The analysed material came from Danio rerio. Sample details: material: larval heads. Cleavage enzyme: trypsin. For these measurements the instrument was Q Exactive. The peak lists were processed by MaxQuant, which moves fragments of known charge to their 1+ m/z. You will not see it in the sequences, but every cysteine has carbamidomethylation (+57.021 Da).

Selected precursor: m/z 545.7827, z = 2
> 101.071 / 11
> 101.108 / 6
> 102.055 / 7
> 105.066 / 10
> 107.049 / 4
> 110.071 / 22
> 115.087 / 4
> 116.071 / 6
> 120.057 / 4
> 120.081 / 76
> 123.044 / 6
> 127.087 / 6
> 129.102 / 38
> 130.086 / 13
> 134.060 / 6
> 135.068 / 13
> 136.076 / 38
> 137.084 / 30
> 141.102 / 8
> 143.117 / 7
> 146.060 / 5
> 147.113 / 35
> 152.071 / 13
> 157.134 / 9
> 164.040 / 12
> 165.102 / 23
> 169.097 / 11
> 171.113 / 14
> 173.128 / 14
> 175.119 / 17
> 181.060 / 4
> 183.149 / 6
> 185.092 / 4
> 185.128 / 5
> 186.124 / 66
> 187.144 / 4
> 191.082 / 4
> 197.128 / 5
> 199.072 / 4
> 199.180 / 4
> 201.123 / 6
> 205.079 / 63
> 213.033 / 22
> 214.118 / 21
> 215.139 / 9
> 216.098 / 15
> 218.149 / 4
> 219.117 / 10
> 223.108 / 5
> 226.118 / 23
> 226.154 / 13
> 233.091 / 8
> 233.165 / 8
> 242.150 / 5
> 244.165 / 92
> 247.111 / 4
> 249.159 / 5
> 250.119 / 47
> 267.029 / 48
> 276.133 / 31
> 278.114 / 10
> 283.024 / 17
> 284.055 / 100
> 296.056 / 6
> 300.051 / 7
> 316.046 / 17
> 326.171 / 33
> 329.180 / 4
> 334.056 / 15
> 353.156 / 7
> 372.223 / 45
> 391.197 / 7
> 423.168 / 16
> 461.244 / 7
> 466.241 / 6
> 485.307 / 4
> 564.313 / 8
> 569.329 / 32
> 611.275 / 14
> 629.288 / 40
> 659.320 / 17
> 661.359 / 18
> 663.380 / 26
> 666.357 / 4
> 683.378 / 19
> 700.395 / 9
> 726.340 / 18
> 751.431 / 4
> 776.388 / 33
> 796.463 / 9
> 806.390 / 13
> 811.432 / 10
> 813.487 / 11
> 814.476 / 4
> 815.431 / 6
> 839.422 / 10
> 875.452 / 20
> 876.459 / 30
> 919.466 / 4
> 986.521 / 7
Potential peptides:
#1 FQM[+15.9949]VPLDPK (secure, 98%)
PTMs: oxidation on M3
Chemical formula: C50H79N11O14S
Precursor error: -1.9 ppm
Intensity explained: 22%
Bonds covered: 5 of 8
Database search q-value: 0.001
Protein: Thrombospondin-1 (thbs1b, F1QL35)
Location: 961-969
Protein's organism: Danio rerio
Fragment ions: y(1) (147.113), y(2) (244.165), y(5) (569.329), y(7) (815.431), b(2) (276.133), b(3) (423.168), y(1)-H2O (129.102), y(1)-NH3 (130.086), y(2)-H2O (226.154), y(7)-CH4SO (751.431), Imm-Q (101.071), Imm-K (101.108), Imm-F (120.081)